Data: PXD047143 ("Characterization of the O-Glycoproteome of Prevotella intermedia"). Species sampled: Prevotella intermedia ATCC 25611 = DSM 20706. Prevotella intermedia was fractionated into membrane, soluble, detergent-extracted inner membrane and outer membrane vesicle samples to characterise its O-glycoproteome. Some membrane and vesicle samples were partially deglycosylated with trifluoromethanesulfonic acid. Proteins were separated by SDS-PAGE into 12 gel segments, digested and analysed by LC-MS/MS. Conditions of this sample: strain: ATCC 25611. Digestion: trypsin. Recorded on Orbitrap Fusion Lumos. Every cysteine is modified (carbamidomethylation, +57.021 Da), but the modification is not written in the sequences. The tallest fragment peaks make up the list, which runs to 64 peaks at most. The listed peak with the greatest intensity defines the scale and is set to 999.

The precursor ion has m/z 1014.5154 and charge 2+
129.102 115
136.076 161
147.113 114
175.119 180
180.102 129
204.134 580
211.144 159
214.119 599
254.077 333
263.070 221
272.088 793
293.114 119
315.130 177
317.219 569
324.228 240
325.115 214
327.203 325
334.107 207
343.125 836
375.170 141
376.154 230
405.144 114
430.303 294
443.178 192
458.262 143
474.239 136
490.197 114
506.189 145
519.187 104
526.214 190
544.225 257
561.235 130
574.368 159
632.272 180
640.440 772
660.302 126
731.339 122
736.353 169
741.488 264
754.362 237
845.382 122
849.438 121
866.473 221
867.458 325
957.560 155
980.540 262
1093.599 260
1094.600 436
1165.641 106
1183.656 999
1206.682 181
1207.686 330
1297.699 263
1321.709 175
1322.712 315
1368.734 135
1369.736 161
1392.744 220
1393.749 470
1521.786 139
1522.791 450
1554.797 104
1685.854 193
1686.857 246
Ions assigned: y1 = 147.113, y2 = 204.134, y3 = 317.219, y4 = 430.303, y6 = 640.440, y7 = 741.488, y9 = 957.560, y11 = 1183.656, y12 = 1297.699, y13 = 1368.734, y15 = 1554.797, b2 = 214.119, b3 = 327.203, b4 = 474.239, b6 = 660.302, b7 = 731.339, b8 = 845.382, y1-H2O = 129.102, y11-H2O = 1165.641, internal-PII = 324.228, internal-M(ox)DA = 334.107, internal-NLM(ox) = 375.170, internal-LM(ox)D = 376.154, internal-M(ox)DAA = 405.144, internal-PETD = 443.178, internal-NLM(ox)D = 490.197, internal-PETDT = 544.225, y13+i = 1369.736
Call: VNLM(ox)DAANPETDTPIIIGK
Certainty: almost certain
Mods: oxidation on M4 | Formula: C87H146N22O31S | Error: -4.1 ppm | Bonds covered: 13 of 18 | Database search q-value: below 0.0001 | Residues whose order the peaks leave open: V1-N2, D5-A6, P9-E10, T11-D12, P14-I15